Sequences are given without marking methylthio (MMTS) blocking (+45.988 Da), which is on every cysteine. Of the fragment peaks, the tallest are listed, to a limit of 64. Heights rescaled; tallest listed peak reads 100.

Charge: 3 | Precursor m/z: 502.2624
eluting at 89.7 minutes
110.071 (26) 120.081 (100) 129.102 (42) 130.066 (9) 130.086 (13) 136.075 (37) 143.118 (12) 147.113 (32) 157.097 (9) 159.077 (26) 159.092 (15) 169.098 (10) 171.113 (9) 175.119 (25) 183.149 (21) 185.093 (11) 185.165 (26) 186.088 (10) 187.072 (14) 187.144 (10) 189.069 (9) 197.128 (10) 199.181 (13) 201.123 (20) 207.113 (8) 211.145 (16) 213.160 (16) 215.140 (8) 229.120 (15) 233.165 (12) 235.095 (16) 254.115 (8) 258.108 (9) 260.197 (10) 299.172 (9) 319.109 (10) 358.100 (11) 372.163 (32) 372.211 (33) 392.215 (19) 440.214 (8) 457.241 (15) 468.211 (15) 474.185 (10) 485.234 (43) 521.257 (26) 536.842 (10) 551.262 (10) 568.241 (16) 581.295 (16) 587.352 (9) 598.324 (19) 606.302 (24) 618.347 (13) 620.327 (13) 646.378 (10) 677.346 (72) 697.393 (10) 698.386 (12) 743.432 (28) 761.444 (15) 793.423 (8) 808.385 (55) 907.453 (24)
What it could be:
#1 DAANILVMGVESSAK 99%
Mods: none; Elemental formula: C63H109N17O23S; Monoisotopic mass: 1503.7603 Da; Backbone bonds with an ion: 10 of 14; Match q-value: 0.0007; Protein match: Required for meiotic nuclear division 1 homolog (Rmnd1, E9PU34); Protein's organism: Rattus norvegicus; Precursor neutral mass: 1503.765 Da; Residues the ladder does not order: D1-A2, N4-I5, S12-A14
Peak annotations:
110.071 (26)[unassigned] 120.081 (100)[unassigned] 129.102 (42)[y1-18] 130.066 (9)[unassigned] 130.086 (13)[y1-17] 136.075 (37)[unassigned] 143.118 (12)[unassigned] 147.113 (32)[y1] 157.097 (9)[unassigned] 159.077 (26)[a2] 159.092 (15)[unassigned] 169.098 (10)[unassigned] 171.113 (9)[unassigned] 175.119 (25)[unassigned] 183.149 (21)[unassigned] 185.093 (11)[unassigned] 185.165 (26)[unassigned] 186.088 (10)[unassigned] 187.072 (14)[b2] 187.144 (10)[unassigned] 189.069 (9)[unassigned] 197.128 (10)[unassigned] 199.181 (13)[unassigned] 201.123 (20)[y2-17] 207.113 (8)[unassigned] 211.145 (16)[unassigned] 213.160 (16)[unassigned] 215.140 (8)[unassigned] 229.120 (15)[unassigned] 233.165 (12)[unassigned] 235.095 (16)[unassigned] 254.115 (8)[unassigned] 258.108 (9)[b3] 260.197 (10)[unassigned] 299.172 (9)[int ANI] 319.109 (10)[unassigned] 358.100 (11)[unassigned] 372.163 (32)[unassigned] 372.211 (33)[unassigned] 392.215 (19)[y4] 440.214 (8)[unassigned] 457.241 (15)[a5] 468.211 (15)[b5-17] 474.185 (10)[unassigned] 485.234 (43)[b5] 521.257 (26)[y5] 536.842 (10)[unassigned] 551.262 (10)[unassigned] 568.241 (16)[unassigned] 581.295 (16)[b6-17] 587.352 (9)[unassigned] 598.324 (19)[b6] 606.302 (24)[unassigned] 618.347 (13)[unassigned] 620.327 (13)[y6] 646.378 (10)[unassigned] 677.346 (72)[y7] 697.393 (10)[b7] 698.386 (12)[unassigned] 743.432 (28)[unassigned] 761.444 (15)[unassigned] 793.423 (8)[unassigned] 808.385 (55)[y8] 907.453 (24)[y9]

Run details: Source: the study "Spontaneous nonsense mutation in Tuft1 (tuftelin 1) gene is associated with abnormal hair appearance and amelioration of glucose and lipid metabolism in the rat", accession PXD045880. Species sampled: Rattus norvegicus. Sample conditions: strain: BXH6 recombinant inbred; material: liver; genotype: wild type. The proteins had been digested by trypsin. Acquisition details: instrument Orbitrap Exploris 480, fragmentation HCD.